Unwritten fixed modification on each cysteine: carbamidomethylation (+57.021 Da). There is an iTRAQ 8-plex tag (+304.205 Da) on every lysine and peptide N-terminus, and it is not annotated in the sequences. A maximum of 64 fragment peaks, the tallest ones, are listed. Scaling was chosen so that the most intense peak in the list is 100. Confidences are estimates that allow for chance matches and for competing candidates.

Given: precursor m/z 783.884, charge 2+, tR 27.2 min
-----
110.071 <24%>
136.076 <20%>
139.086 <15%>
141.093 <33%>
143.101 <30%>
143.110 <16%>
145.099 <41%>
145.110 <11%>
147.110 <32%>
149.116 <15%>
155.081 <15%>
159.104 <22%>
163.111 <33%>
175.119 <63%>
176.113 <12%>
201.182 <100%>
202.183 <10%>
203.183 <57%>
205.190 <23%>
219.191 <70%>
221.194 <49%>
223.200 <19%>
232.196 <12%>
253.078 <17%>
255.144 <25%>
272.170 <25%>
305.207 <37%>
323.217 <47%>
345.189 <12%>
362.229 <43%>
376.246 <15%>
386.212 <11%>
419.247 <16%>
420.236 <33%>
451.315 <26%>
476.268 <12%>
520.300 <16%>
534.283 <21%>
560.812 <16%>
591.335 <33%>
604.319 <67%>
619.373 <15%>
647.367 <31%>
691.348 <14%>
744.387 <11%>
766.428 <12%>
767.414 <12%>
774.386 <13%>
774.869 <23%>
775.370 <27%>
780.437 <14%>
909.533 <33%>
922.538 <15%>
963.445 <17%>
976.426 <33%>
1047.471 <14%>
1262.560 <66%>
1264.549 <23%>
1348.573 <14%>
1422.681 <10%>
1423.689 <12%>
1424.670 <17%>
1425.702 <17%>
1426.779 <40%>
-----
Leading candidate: GGTAPCDAFNPR, probability 99%
Mods: only the fixed ones
Molecular formula: C59[13C]7H103N20[15N]O21S
Bond coverage: 8 of 11
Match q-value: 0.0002
Source protein: Store-operated calcium entry-associated regulatory factor (C7M84_006204, A0A423TFL7)
Fragment annotation: 175.119 y1; 272.170 y2; 386.212 y3; 604.319 y5; 976.426 y8; 1047.471 y9; 362.229 b1; 419.247 b2; 520.300 b3; 591.335 b4; 963.445 b7; 255.144 y2-NH3; 774.869 precursor-H2O(2+); 775.370 precursor-NH3(2+)

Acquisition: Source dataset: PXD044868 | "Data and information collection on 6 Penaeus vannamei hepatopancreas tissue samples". The material is from Penaeus vannamei. The sample: material: hepatopancreas; treatment: white spot syndrome virus infection; time: 12 h post infection. Peptides were produced with trypsin as the protease. Acquisition was done on Q Exactive HF.